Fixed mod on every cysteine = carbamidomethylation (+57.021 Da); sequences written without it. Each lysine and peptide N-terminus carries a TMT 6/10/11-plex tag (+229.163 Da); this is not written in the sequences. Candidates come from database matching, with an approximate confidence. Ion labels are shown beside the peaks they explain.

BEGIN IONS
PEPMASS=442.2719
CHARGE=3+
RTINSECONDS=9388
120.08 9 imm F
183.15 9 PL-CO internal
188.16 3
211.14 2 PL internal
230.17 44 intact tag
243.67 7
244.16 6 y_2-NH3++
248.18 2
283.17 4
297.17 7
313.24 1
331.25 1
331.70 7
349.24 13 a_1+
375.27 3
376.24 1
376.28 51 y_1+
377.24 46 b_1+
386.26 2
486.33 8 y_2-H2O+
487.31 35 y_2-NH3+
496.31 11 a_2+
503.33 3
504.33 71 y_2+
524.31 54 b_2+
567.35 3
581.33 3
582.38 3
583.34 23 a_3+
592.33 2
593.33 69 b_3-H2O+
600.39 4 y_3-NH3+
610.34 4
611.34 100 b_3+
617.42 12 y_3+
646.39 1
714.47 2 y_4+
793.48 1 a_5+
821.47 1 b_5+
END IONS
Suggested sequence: FFSPLQK (confidence 99%)
Modifications: only the fixed ones
Calculated mass: 1323.7957 Da
Precursor error: -1.3 ppm
Matched intensity: 91%
Cleavages seen: 6 of 6
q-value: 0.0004
Protein match: 2,4-dienoyl-CoA reductase [(3E)-enoyl-CoA-producing], mitochondrial (DECR1, Q16698)
Protein positions: 43-49
Precursor neutral mass: 1323.794 Da
Stretches of unproven order: none

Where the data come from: The sample originates from Homo sapiens. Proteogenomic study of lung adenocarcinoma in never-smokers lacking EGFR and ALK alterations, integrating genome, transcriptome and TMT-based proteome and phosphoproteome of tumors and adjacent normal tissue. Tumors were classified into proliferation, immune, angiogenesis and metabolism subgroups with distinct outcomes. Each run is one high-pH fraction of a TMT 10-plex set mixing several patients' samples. Experimental condition: material: lung tissue; clinical group: never-smoker lung adenocarcinoma without EGFR or ALK alteration; extract: tryptic peptides, high-pH reversed-phase fraction, global proteome; fraction: 8. The proteins had been digested by trypsin. How were the spectra acquired? On Q Exactive, using HCD.